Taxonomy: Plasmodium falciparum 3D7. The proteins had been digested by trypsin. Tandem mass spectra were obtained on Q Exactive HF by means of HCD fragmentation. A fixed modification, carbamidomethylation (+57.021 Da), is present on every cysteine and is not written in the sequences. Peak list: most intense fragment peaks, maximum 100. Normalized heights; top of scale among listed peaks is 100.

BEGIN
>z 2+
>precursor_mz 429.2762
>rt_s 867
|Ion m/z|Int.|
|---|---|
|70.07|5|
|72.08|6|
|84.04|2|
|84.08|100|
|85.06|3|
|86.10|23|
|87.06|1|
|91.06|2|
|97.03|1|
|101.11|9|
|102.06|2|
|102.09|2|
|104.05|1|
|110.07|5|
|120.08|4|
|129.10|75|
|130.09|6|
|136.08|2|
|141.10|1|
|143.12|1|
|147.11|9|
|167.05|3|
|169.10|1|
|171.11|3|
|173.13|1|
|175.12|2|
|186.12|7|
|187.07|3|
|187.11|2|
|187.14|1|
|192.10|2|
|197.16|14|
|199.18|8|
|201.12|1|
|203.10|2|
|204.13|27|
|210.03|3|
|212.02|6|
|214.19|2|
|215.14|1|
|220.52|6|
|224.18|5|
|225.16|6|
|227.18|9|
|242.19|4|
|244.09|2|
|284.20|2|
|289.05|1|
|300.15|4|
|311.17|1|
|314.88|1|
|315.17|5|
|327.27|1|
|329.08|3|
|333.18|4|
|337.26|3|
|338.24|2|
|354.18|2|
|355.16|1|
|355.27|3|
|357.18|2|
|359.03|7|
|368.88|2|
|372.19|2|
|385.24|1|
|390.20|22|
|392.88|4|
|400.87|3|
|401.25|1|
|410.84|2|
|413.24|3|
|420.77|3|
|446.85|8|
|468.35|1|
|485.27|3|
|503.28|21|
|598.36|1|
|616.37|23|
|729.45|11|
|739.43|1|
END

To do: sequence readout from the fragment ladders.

Precursor record: m/z 429.2762 | charge 2+ | neutral mass 856.538 Da.

y ions: C-terminus first, starting mass water plus a proton (19.018):
y1 147.11: +128.09 = K
y2 204.13: +57.02 = G
y3 333.18: +129.05 = E
y4 390.20: +57.02 = G
y5 503.28: +113.08 = L/I
y6 616.37: +113.09 = L/I
y7 729.45: +113.08 = L/I
Subtracting the last y ion from MH+: 128.10 = K

b ions, from the N-terminus, starting at a proton (1.007):
b2 242.19: +241.18 = a gap that may be K + L/I (this step gives no order)
b3 355.27: +113.08 = L/I
b4 468.35: +113.08 = L/I

We match the spectrum to KLILGEGK, calculated mass 856.538 Da. Note that the steps do not separate L from I.

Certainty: firm, 99%
What each peak is: 84.04: imm(E-H2O) | 84.08: imm(K-NH3) | 86.10: imm(L/I) | 101.11: a1 | 102.06: imm(E) | 129.10: y1-H2O | 130.09: y1-NH3 | 147.11: y1 | 186.12: y2-H2O | 187.11: y2-NH3 | 204.13: y2 | 214.19: a2 | 224.18: b2-H2O | 225.16: b2-NH3 | 242.19: b2 | 244.09: int GEG | 284.20: int ILG | 300.15: int LGE | 315.17: y3-H2O | 327.27: a3 | 333.18: y3 | 337.26: b3-H2O | 338.24: b3-NH3 | 355.27: b3 | 357.18: int LGEG | 372.19: y4-H2O | 390.20: y4 | 413.24: int ILGE | 420.77: precursor-NH3 2+ | 468.35: b4 | 485.27: y5-H2O | 503.28: y5 | 598.36: y6-H2O | 616.37: y6 | 729.45: y7